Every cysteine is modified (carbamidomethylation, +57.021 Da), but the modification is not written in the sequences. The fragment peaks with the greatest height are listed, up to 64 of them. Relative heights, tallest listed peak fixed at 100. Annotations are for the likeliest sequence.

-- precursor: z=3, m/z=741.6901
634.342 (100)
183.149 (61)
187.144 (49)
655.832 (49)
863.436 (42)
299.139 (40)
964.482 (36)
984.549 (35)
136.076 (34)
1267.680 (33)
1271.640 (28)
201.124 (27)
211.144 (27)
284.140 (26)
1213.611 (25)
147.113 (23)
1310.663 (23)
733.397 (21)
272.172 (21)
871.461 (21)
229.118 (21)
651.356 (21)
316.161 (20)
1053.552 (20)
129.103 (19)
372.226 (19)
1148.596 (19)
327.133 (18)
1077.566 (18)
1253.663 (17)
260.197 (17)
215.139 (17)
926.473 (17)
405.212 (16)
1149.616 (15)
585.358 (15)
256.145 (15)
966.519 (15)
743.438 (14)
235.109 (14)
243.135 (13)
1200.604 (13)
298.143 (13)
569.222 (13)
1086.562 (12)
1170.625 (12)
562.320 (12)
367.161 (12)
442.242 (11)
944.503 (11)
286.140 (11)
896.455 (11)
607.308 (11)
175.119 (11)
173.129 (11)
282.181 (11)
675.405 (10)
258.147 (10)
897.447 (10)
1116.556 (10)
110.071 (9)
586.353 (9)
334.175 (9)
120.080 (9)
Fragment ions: 129.103 [y1-H2O] | 136.076 [imm Y] | 147.113 [y1] | 299.139 [a2] | 327.133 [b2] | 607.308 [y11²⁺] | 655.832 [y12²⁺] | 944.503 [y8] | 1116.556 [y10] | 1213.611 [y11] | 1310.663 [y12]
Best candidate: YYLELCAPPGN[+0.9840]SDPEQLKK
Certainty: low, 45%
Lower-ranked matches: YYLELCAPPGNSDPEQ[+0.9840]LKK [very low, 25%]; something else [very low, 30%]
Too few site-determining ions to place the modification firmly.
Precursor neutral mass: 2222.048 Da

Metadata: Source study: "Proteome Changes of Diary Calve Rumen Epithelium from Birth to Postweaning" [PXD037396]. The sample analysed here came from Bos taurus. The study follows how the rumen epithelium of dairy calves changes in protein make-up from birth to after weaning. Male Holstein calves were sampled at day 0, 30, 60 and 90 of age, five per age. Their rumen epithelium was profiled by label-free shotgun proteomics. Rumen epithelium ground in liquid nitrogen, lysed in urea buffer, reduced, alkylated, acetone precipitated, trypsin digested and C18 desalted. Label-free nanoLC-MS/MS on a C18 column with a Q Exactive HF, data-dependent top-40 HCD. The sample: strain: Holstein; material: rumen epithelium. enzyme=trypsin. Peptides were fragmented with HCD and the spectra were recorded on Q Exactive HF.